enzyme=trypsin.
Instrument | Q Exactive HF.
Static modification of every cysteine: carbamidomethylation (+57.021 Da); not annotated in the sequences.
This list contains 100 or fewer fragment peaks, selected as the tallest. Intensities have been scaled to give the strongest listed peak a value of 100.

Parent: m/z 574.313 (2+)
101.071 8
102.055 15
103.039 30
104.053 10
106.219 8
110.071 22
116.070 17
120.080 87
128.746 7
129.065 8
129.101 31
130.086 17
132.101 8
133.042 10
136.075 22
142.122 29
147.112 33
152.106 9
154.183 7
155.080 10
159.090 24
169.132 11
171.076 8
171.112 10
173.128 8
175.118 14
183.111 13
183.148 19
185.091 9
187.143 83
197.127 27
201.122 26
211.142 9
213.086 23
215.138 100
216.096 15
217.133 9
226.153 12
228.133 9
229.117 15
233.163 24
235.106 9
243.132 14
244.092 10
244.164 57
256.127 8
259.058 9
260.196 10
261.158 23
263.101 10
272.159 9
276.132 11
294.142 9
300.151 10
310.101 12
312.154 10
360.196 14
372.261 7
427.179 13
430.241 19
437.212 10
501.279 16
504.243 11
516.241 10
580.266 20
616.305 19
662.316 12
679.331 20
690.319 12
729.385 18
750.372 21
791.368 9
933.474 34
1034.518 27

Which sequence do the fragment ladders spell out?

With m/z 574.313 and charge 2+, the precursor has a neutral mass of 1146.611 Da.

y series, C-terminal end first, starting from the mass of water plus a proton (19.018):
y1 147.112: +128.094 = K
y2 244.164: +97.052 = P
y3 430.241: +186.077 = W
y4 501.279: +71.038 = A
y5 616.305: +115.026 = D
y6 729.385: +113.080 = L/I
y8 933.474: +204.089 = a gap (could be F + G, in either order)
y9 1034.518: +101.044 = T
Spacing between the final y ion and MH+: 113.10 = L/I

b ladder (N-terminus first), start = proton (1.007):
b2 215.138: +214.131 = a gap (could be L/I + T, in either order)
b3 272.159: +57.021 = G

Given the precursor mass, the b ion at 272.159 and the y ion at 729.385 break bonds that are 147.08 apart: F

Peptide match ITGFLDAWPK; calc. mass 1146.607 Da. The ladders do not distinguish L from I.

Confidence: 0.99
Fragment annotation:
| m/z | ion |
|---|---|
| 215.138 | b2 |
| 120.080 | immonium F |
| 187.143 | a2 |
| 244.164 | y2 |
| 933.474 | y8 |
| 147.112 | y1 |
| 129.101 | y1-H2O |
| 1034.518 | y9 |
| 197.127 | b2-H2O |
| 201.122 | int(LD-CO) |
| 159.090 | immonium W |
| 233.163 | int(FL-CO) |
| 261.158 | int(FL) |
| 430.241 | y3 |
| 616.305 | y5 |
| 729.385 | y6 |
| 130.086 | y1-NH3 |
| 501.279 | y4 |
| 229.117 | int(LD) |
| 226.153 | y2-H2O |
| 300.151 | int(LDA) |
| 272.159 | b3 |